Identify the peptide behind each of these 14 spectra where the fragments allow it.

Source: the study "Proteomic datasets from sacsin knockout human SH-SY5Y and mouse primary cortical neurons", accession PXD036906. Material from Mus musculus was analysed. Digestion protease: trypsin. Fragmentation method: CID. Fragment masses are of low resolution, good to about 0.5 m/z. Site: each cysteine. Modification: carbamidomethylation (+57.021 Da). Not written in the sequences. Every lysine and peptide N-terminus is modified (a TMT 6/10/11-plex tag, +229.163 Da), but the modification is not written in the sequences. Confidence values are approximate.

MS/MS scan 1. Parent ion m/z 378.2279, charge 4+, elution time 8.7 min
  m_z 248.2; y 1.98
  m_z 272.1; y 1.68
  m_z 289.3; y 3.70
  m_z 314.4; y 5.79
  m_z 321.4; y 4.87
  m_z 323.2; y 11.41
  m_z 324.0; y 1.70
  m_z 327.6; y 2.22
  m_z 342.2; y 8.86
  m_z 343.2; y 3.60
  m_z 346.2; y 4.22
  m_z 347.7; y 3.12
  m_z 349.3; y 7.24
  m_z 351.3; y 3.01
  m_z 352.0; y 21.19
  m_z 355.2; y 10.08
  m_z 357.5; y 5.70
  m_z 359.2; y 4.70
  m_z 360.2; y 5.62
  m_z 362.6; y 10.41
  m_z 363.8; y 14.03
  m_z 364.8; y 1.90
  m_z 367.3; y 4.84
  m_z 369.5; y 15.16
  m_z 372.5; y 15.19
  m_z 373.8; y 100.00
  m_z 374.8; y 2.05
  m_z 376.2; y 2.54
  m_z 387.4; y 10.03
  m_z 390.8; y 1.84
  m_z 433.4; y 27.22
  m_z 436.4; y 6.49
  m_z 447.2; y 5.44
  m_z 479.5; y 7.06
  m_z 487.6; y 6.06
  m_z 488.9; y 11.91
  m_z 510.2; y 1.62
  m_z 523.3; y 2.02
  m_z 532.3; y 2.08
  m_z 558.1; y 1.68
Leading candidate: no confident match

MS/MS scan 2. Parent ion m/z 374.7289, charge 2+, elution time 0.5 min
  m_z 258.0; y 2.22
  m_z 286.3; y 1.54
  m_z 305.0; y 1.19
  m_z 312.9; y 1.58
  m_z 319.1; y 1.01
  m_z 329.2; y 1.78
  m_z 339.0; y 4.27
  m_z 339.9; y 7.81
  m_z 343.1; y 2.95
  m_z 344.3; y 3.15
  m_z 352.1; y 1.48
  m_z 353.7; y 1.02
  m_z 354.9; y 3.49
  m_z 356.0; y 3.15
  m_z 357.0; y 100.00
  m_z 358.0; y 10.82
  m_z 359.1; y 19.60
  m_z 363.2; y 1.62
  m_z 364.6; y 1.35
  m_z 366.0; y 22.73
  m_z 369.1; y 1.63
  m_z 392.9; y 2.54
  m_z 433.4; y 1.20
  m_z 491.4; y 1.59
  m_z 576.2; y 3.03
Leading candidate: no confident match

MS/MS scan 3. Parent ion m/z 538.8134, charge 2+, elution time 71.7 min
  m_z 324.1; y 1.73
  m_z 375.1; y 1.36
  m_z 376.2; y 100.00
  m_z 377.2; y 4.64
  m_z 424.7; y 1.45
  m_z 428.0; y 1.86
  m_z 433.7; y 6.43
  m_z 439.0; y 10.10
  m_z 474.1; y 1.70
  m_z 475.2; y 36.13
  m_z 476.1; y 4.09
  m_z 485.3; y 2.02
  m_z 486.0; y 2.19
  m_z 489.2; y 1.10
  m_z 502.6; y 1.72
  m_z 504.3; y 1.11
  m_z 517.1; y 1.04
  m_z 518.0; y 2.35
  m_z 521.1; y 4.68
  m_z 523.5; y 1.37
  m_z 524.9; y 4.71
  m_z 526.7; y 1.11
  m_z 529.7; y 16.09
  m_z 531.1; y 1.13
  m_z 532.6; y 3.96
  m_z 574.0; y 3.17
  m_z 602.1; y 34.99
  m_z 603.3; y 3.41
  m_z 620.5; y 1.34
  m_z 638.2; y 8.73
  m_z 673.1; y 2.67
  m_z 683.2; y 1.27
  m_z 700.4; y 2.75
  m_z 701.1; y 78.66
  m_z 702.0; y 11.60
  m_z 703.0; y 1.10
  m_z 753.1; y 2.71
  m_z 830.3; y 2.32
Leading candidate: unknown

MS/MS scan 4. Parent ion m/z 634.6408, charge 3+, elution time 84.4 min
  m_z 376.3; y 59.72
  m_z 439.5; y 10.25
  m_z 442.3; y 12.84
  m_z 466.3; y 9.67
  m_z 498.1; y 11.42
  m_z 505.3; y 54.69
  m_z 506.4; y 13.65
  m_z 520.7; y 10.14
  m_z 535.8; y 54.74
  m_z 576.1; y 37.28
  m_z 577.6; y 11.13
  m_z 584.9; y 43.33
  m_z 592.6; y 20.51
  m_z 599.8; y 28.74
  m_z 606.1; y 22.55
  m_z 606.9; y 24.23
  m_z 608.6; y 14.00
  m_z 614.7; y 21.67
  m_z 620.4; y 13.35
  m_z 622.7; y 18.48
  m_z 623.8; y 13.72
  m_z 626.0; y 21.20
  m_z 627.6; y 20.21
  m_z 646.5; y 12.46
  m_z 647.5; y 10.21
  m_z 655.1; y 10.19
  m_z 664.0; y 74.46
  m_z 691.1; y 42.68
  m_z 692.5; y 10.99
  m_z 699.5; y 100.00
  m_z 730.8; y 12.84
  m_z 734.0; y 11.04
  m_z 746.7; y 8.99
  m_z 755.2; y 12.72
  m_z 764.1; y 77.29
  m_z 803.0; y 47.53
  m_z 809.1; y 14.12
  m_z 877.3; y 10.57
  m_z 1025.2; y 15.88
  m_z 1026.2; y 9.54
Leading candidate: no confident match

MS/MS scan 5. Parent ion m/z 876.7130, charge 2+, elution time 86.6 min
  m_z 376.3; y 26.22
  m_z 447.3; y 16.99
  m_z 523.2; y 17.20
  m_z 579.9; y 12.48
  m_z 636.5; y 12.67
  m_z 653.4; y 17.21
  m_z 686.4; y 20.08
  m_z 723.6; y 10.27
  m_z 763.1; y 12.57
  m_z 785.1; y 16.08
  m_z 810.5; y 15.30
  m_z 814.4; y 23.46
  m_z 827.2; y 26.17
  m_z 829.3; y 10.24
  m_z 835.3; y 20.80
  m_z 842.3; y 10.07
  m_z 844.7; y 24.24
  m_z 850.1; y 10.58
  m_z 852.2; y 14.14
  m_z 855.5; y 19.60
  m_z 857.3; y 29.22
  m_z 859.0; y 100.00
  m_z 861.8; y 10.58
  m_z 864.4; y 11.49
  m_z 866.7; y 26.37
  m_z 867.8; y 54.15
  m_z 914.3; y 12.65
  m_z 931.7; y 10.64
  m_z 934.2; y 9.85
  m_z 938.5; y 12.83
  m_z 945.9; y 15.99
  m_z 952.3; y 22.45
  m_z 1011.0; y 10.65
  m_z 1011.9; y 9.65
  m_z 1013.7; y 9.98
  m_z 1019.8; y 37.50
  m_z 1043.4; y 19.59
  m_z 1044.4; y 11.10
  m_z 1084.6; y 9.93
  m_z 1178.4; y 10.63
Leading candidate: no reliable match

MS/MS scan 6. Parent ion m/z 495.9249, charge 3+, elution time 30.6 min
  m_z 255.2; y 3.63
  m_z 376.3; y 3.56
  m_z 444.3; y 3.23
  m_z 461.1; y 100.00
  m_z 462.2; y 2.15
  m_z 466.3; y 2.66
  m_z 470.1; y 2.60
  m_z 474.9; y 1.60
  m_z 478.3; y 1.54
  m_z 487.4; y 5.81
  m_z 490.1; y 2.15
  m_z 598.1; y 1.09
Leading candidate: no peptide assigned

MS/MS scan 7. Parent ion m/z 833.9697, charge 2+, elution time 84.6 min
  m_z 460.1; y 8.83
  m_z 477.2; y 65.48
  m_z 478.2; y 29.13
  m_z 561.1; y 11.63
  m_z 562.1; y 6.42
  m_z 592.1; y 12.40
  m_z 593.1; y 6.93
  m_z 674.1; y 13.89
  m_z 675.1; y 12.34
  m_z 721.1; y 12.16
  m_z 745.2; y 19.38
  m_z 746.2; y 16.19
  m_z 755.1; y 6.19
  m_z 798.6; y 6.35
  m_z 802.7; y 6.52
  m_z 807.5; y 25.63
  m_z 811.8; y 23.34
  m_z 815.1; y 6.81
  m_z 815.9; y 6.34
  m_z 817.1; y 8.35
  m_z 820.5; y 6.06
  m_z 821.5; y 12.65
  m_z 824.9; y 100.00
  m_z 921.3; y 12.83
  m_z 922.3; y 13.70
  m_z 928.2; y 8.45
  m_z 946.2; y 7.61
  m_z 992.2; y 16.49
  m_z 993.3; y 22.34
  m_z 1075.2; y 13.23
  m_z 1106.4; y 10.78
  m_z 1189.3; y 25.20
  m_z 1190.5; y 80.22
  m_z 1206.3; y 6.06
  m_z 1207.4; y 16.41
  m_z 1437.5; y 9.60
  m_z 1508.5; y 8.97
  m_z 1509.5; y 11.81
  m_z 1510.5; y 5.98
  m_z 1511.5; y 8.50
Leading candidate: unidentified

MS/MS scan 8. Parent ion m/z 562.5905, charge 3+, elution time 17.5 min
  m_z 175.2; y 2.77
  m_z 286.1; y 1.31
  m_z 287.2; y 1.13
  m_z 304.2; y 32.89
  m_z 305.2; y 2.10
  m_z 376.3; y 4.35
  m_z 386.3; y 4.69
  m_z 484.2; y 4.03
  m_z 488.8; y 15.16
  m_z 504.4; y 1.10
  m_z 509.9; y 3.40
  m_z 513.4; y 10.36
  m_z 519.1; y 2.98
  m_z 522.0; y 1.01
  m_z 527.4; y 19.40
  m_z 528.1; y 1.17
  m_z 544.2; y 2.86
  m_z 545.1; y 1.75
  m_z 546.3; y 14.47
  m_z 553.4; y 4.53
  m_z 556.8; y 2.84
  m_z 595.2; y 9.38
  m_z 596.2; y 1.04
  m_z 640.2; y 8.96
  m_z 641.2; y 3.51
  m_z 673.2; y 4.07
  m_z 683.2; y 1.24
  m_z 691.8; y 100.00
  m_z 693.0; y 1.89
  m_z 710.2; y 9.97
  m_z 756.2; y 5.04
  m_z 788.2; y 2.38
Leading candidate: YSDDGNRETDER [fairly high, 90%]
Peaks accounted for:
  m_z 175.2; y 2.77; ion y_1+
  m_z 286.1; y 1.31; ion none
  m_z 287.2; y 1.13; ion none
  m_z 304.2; y 32.89; ion y_2+
  m_z 305.2; y 2.10; ion none
  m_z 376.3; y 4.35; ion none
  m_z 386.3; y 4.69; ion none
  m_z 484.2; y 4.03; ion none
  m_z 488.8; y 15.16; ion y_8++
  m_z 504.4; y 1.10; ion none
  m_z 509.9; y 3.40; ion none
  m_z 513.4; y 10.36; ion none
  m_z 519.1; y 2.98; ion b_7++
  m_z 522.0; y 1.01; ion none
  m_z 527.4; y 19.40; ion none
  m_z 528.1; y 1.17; ion none
  m_z 544.2; y 2.86; ion none
  m_z 545.1; y 1.75; ion none
  m_z 546.3; y 14.47; ion y_9++
  m_z 553.4; y 4.53; ion none
  m_z 556.8; y 2.84; ion precursor-H2O+++
  m_z 595.2; y 9.38; ion b_3+
  m_z 596.2; y 1.04; ion b_3+ 13C
  m_z 640.2; y 8.96; ion none
  m_z 641.2; y 3.51; ion none
  m_z 673.2; y 4.07; ion none
  m_z 683.2; y 1.24; ion none
  m_z 691.8; y 100.00; ion b_10++
  m_z 693.0; y 1.89; ion none
  m_z 710.2; y 9.97; ion b_4+
  m_z 756.2; y 5.04; ion b_11++
  m_z 788.2; y 2.38; ion none

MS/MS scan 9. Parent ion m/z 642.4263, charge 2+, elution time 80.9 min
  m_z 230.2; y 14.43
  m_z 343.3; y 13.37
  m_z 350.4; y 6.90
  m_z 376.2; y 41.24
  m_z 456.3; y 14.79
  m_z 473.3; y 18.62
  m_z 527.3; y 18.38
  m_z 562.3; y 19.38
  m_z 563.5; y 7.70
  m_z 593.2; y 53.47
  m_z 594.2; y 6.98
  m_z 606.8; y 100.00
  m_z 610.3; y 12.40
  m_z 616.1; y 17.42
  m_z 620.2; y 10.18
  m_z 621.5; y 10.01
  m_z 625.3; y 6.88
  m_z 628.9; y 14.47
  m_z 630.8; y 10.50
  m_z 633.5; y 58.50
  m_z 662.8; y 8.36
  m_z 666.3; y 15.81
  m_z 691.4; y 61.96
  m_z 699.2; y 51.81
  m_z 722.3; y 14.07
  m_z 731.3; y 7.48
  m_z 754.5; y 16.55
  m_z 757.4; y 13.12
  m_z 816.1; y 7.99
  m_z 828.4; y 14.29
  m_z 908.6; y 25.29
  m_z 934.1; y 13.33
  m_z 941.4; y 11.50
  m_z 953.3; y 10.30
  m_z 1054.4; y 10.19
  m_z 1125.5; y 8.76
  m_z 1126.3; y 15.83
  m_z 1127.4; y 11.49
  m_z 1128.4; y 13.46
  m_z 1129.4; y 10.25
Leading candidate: LIANPGLK [low, 55%] or another sequence or form [low, 45%]
Peaks accounted for:
  m_z 230.2; y 14.43; ion none
  m_z 343.3; y 13.37; ion b_1+
  m_z 350.4; y 6.90; ion none
  m_z 376.2; y 41.24; ion y_1+
  m_z 456.3; y 14.79; ion b_2+
  m_z 473.3; y 18.62; ion none
  m_z 527.3; y 18.38; ion b_3+
  m_z 562.3; y 19.38; ion none
  m_z 563.5; y 7.70; ion none
  m_z 593.2; y 53.47; ion none
  m_z 594.2; y 6.98; ion none
  m_z 606.8; y 100.00; ion none
  m_z 610.3; y 12.40; ion none
  m_z 616.1; y 17.42; ion none
  m_z 620.2; y 10.18; ion none
  m_z 621.5; y 10.01; ion none
  m_z 625.3; y 6.88; ion y_4-H2O+
  m_z 628.9; y 14.47; ion none
  m_z 630.8; y 10.50; ion none
  m_z 633.5; y 58.50; ion precursor-H2O++
  m_z 662.8; y 8.36; ion none
  m_z 666.3; y 15.81; ion none
  m_z 691.4; y 61.96; ion none
  m_z 699.2; y 51.81; ion none
  m_z 722.3; y 14.07; ion none
  m_z 731.3; y 7.48; ion none
  m_z 754.5; y 16.55; ion none
  m_z 757.4; y 13.12; ion y_5+
  m_z 816.1; y 7.99; ion none
  m_z 828.4; y 14.29; ion y_6+
  m_z 908.6; y 25.29; ion b_7+
  m_z 934.1; y 13.33; ion none
  m_z 941.4; y 11.50; ion y_7+
  m_z 953.3; y 10.30; ion none
  m_z 1054.4; y 10.19; ion none
  m_z 1125.5; y 8.76; ion none
  m_z 1126.3; y 15.83; ion none
  m_z 1127.4; y 11.49; ion none
  m_z 1128.4; y 13.46; ion none
  m_z 1129.4; y 10.25; ion none

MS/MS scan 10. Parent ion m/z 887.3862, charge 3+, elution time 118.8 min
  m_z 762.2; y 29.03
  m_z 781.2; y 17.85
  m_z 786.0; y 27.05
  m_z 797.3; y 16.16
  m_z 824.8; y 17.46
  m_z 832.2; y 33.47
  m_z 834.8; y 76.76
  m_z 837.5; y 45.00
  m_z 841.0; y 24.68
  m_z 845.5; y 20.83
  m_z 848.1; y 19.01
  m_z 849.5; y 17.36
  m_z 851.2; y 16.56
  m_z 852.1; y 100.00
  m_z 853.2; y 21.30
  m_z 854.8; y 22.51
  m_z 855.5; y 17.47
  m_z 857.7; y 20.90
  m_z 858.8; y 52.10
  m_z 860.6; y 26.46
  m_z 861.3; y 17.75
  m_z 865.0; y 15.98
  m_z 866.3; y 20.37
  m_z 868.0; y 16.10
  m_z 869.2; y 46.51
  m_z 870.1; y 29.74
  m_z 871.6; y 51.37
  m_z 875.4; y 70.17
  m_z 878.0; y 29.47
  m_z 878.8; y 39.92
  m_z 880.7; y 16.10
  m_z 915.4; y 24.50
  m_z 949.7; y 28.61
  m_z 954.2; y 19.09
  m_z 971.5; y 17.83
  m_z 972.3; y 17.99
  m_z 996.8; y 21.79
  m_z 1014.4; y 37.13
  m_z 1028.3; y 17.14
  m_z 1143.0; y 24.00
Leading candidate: unassigned

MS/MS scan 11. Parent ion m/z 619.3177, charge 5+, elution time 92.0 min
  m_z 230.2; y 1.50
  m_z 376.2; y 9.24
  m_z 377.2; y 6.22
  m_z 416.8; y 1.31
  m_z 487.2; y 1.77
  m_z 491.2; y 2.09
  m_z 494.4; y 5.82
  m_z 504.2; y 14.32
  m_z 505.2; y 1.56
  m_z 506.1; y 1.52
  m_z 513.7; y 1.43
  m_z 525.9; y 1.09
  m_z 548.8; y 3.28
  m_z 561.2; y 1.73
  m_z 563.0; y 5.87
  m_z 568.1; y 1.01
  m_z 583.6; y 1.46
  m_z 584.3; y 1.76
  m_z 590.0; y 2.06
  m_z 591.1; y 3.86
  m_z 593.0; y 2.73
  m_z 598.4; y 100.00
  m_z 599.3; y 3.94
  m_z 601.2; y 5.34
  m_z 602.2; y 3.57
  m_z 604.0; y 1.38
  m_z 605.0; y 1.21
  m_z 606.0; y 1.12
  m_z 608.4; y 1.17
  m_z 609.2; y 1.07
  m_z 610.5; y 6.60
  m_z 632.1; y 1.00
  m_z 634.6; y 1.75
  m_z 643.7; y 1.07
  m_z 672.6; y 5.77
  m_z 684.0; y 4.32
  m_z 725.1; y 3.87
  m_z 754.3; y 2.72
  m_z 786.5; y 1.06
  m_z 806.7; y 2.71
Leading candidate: not identified

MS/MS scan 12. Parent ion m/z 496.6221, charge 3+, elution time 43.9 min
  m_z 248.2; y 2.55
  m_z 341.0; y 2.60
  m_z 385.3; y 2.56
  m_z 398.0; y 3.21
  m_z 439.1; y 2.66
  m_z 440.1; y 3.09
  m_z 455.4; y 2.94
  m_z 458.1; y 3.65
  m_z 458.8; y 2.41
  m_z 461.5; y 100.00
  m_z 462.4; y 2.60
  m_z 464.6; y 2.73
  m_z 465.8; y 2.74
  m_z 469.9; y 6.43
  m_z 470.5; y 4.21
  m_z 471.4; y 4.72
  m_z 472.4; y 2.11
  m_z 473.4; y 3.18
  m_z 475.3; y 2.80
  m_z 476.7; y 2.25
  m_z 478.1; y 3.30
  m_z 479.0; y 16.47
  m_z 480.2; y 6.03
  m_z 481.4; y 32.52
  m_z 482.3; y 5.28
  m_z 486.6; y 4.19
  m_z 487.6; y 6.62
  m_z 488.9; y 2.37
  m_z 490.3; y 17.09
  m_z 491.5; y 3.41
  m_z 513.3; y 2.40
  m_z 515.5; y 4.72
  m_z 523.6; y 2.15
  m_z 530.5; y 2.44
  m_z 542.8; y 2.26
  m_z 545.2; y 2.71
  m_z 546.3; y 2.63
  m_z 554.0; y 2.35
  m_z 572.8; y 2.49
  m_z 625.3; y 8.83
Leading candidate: no reliable match

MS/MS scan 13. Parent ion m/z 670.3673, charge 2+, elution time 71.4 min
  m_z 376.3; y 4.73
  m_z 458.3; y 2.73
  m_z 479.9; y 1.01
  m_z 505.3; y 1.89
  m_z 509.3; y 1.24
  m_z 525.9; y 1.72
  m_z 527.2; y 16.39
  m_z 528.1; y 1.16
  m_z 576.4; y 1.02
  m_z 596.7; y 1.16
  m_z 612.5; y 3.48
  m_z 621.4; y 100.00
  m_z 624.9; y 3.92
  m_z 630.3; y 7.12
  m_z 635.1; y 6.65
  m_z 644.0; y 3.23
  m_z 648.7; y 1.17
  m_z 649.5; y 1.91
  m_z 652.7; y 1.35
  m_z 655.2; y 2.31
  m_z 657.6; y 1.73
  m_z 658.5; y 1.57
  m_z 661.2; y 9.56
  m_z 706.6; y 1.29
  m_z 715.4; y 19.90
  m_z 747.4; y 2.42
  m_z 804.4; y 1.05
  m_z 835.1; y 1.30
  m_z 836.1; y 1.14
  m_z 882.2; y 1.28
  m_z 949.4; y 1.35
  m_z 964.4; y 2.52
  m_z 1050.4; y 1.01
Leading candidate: VES(+79.97)PLEK [low, 40%] or another sequence or form [low, 60%]
Peaks accounted for:
  m_z 376.3; y 4.73; ion y_1+
  m_z 458.3; y 2.73; ion b_2+
  m_z 479.9; y 1.01; ion none
  m_z 505.3; y 1.89; ion none
  m_z 509.3; y 1.24; ion none
  m_z 525.9; y 1.72; ion none
  m_z 527.2; y 16.39; ion b_3-H3PO4+
  m_z 528.1; y 1.16; ion b_3-H3PO4+ 13C
  m_z 576.4; y 1.02; ion none
  m_z 596.7; y 1.16; ion none
  m_z 612.5; y 3.48; ion none
  m_z 621.4; y 100.00; ion precursor-H3PO4++
  m_z 624.9; y 3.92; ion none
  m_z 630.3; y 7.12; ion none
  m_z 635.1; y 6.65; ion none
  m_z 644.0; y 3.23; ion none
  m_z 648.7; y 1.17; ion none
  m_z 649.5; y 1.91; ion none
  m_z 652.7; y 1.35; ion none
  m_z 655.2; y 2.31; ion none
  m_z 657.6; y 1.73; ion none
  m_z 658.5; y 1.57; ion none
  m_z 661.2; y 9.56; ion precursor-H2O++
  m_z 706.6; y 1.29; ion none
  m_z 715.4; y 19.90; ion y_4+
  m_z 747.4; y 2.42; ion none
  m_z 804.4; y 1.05; ion none
  m_z 835.1; y 1.30; ion none
  m_z 836.1; y 1.14; ion none
  m_z 882.2; y 1.28; ion none
  m_z 949.4; y 1.35; ion none
  m_z 964.4; y 2.52; ion b_6+
  m_z 1050.4; y 1.01; ion none

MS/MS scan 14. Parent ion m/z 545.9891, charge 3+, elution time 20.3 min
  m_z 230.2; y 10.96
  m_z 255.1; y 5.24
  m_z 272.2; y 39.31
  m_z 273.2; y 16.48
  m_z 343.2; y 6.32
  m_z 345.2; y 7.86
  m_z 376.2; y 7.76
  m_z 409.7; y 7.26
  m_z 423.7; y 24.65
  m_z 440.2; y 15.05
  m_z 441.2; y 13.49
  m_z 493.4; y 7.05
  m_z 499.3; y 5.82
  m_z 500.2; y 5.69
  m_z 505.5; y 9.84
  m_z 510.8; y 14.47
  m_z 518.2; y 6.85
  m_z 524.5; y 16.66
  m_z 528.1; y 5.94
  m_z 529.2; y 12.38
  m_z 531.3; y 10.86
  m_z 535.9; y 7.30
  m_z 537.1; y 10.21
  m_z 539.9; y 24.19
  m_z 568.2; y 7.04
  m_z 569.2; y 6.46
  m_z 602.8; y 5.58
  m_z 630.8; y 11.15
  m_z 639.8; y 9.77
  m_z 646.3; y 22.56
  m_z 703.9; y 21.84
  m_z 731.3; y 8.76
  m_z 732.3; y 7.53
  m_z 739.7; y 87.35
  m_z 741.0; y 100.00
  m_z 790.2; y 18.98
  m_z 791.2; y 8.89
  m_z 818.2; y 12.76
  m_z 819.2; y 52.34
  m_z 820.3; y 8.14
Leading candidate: DSGKPSTEK [medium, 65%] or another sequence or form [very low, 35%]
Peaks accounted for:
  m_z 230.2; y 10.96; ion none
  m_z 255.1; y 5.24; ion none
  m_z 272.2; y 39.31; ion none
  m_z 273.2; y 16.48; ion none
  m_z 343.2; y 6.32; ion none
  m_z 345.2; y 7.86; ion b_1+
  m_z 376.2; y 7.76; ion y_1+
  m_z 409.7; y 7.26; ion none
  m_z 423.7; y 24.65; ion b_4++
  m_z 440.2; y 15.05; ion none
  m_z 441.2; y 13.49; ion none
  m_z 493.4; y 7.05; ion none
  m_z 499.3; y 5.82; ion none
  m_z 500.2; y 5.69; ion none
  m_z 505.5; y 9.84; ion y_2+
  m_z 510.8; y 14.47; ion none
  m_z 518.2; y 6.85; ion none
  m_z 524.5; y 16.66; ion none
  m_z 528.1; y 5.94; ion none
  m_z 529.2; y 12.38; ion none
  m_z 531.3; y 10.86; ion none
  m_z 535.9; y 7.30; ion none
  m_z 537.1; y 10.21; ion none
  m_z 539.9; y 24.19; ion none
  m_z 568.2; y 7.04; ion none
  m_z 569.2; y 6.46; ion none
  m_z 602.8; y 5.58; ion y_7++
  m_z 630.8; y 11.15; ion b_8++
  m_z 639.8; y 9.77; ion none
  m_z 646.3; y 22.56; ion y_8++
  m_z 703.9; y 21.84; ion none
  m_z 731.3; y 8.76; ion none
  m_z 732.3; y 7.53; ion none
  m_z 739.7; y 87.35; ion none
  m_z 741.0; y 100.00; ion none
  m_z 790.2; y 18.98; ion none
  m_z 791.2; y 8.89; ion none
  m_z 818.2; y 12.76; ion none
  m_z 819.2; y 52.34; ion none
  m_z 820.3; y 8.14; ion none